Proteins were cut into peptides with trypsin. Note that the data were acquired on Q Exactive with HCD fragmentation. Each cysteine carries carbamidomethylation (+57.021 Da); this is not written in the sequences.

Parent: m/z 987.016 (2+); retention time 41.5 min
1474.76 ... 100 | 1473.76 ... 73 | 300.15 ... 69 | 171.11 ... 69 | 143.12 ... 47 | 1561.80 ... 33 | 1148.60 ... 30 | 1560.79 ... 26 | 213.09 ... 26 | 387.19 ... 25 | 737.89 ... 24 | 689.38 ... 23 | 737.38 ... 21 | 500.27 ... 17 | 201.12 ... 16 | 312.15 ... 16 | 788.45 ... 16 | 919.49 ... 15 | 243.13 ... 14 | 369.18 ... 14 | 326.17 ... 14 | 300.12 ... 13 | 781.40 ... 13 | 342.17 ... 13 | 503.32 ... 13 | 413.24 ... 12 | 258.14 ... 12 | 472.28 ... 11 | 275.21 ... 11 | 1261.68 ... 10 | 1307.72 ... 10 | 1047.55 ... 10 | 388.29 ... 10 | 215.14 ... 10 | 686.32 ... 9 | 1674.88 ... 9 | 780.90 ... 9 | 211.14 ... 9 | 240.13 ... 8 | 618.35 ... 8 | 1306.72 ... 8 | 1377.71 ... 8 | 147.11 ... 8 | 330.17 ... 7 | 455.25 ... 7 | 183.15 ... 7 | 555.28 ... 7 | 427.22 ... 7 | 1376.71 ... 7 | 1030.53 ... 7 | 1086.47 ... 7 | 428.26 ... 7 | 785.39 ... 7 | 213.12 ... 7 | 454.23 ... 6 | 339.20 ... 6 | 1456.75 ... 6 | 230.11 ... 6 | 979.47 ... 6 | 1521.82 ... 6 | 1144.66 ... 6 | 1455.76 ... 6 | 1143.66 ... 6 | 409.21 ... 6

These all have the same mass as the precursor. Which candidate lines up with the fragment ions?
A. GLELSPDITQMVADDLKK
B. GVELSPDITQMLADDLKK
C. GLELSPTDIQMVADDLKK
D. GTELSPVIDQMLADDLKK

Option A, GLELSPDITQMVADDLKK. The number of matched b and y ions is 20 for A, 6 for B, 18 for C and 6 for D.

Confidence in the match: 0.99
Assignments: 143.12 = a2 | 147.11 = y1 | 171.11 = b2 | 201.12 = LS internal | 213.09 = PD internal | 215.14 = IT internal | 230.11 = TQ internal | 243.13 = LE internal | 275.21 = y2 | 300.12 = SPD internal | 300.15 = b3 | 312.15 = ELS-H2O internal | 326.17 = PDI internal | 330.17 = ELS internal | 388.29 = y3 | 413.24 = b4 | 427.22 = ELSP internal | 472.28 = a5 | 500.27 = b5 | 503.32 = y4 | 555.28 = PDITQ internal | 618.35 = y5 | 686.32 = PDITQM internal | 689.38 = y6 | 737.38 = y13^2 | 737.89 = y13^2 isotope | 780.90 = y14^2 | 781.40 = y14^2 isotope | 788.45 = y7 | 919.49 = y8 | 1030.53 = y9-NH3 | 1047.55 = y9 | 1148.60 = y10 | 1261.68 = y11 | 1376.71 = y12 | 1377.71 = y12 isotope | 1455.76 = y13-H2O | 1456.75 = y13-H2O isotope | 1473.76 = y13 | 1474.76 = y13 isotope | 1560.79 = y14 | 1561.80 = y14 isotope